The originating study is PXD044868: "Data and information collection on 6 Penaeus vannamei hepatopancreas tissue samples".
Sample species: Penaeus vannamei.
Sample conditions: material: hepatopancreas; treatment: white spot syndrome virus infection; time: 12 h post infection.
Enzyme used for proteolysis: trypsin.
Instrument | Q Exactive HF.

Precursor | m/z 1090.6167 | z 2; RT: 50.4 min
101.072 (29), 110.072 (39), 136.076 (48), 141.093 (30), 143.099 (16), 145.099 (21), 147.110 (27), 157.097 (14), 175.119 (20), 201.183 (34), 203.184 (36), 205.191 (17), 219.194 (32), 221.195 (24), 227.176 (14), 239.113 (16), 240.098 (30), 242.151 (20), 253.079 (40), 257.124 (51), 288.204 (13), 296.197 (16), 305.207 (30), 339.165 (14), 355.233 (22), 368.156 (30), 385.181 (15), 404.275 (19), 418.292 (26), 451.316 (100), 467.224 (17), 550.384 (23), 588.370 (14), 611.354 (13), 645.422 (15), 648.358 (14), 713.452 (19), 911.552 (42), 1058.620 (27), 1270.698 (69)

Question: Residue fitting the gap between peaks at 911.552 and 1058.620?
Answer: Taking the difference yields 147.068, in agreement with phenylalanine (F), residue mass 147.068.

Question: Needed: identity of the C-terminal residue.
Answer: Lysine (K)

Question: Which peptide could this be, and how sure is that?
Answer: LLQQQVSLPDFPTYVK[iTRAQ8plex]
Est. probability: 0.99

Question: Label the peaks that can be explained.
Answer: 451.316: y1+ | 550.384: y2+ | 713.452: y3+ | 911.552: y5+ | 1058.620: y6+ | 1270.698: y8+ | 227.176: b2+ | 355.233: b3+ | 611.354: b5+ | 385.181: internal-QQQ | 101.072: Q immonium | 136.076: Y immonium

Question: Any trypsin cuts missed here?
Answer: None.